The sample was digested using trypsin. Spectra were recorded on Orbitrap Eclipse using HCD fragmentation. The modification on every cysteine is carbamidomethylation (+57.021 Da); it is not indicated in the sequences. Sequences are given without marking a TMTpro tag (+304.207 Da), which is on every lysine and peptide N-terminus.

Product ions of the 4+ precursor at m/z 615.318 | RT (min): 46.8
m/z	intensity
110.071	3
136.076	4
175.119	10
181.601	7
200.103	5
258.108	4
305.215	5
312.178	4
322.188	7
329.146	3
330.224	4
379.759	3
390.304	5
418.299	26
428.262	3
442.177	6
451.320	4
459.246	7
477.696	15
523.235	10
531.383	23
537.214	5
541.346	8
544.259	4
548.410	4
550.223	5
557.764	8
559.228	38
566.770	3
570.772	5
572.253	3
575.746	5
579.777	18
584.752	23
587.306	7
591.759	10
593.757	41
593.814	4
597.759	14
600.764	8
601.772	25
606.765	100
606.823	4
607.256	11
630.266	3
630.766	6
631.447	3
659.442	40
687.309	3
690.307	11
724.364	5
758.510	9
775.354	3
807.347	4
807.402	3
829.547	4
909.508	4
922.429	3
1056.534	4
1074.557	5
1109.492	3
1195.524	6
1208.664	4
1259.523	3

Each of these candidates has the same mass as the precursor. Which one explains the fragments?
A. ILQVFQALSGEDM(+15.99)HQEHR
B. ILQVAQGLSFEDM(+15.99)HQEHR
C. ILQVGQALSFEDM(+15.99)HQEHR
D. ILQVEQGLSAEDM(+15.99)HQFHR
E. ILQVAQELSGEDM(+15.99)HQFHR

E

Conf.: high, 99%
Annotated peaks:
mz,ion
110.071,imm H
175.119,y1
305.215,whole tag
312.178,y2
329.146,int(AQE)
390.304,a1
418.299,b1
459.246,y3
531.383,b2
587.306,y4
630.266,y10^2+
631.447,a3
659.442,b3
724.364,y5
758.510,b4
807.402,y6-CH4SO
829.547,b5
922.429,y7-CH4SO
1195.524,y10-CH4SO
1259.523,y10